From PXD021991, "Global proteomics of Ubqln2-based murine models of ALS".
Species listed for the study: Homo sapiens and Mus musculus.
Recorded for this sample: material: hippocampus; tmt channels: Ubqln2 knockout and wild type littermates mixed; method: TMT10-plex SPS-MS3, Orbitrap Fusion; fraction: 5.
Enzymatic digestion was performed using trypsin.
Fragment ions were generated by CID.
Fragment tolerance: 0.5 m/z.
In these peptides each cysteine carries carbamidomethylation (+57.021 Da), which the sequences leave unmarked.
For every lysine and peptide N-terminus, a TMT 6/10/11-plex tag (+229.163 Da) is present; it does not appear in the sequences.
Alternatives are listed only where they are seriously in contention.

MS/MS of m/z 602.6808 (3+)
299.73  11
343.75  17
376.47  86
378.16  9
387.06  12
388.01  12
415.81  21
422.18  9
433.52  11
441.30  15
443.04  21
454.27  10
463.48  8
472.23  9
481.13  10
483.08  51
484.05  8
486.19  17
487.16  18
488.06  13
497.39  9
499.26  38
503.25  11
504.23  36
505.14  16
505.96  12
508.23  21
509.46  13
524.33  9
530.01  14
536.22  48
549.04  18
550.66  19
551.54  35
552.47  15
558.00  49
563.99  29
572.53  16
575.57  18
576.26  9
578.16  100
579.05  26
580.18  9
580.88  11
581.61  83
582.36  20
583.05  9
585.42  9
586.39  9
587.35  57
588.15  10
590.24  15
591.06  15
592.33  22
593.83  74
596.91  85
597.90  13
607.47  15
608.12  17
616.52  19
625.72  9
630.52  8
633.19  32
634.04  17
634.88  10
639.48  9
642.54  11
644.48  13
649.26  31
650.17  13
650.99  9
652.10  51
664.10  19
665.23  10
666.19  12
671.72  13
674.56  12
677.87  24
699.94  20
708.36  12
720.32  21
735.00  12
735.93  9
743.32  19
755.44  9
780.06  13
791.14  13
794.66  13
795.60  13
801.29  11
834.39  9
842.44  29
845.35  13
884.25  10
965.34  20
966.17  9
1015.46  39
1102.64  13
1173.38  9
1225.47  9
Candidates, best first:
- LESLETLSAEQK, probability 0.99
Precursor error: +1.0 ppm
Matched intensity: 32%
Backbone bonds with an ion: 7 of 11
Protein: WD repeat-containing protein 35 (Wdr35, Q8BND3)
Organism: Mus musculus
Order not shown by the fragments: L1-E2, S3-E5, T6-L7
Assigned peaks:
y1: 376.47
b2: 472.23
b7-H2O(2+): 499.26
y7(2+): 503.25
y2: 504.23
y2 13C: 505.14
b7(2+): 508.23
b8(2+): 551.54
b9-H2O(2+): 578.16
b9(2+): 587.35
parent-H2O(3+): 596.91
y3: 633.19
y3 13C: 634.04
b10(2+): 652.10
b5: 801.29
b7: 1015.46
b8: 1102.64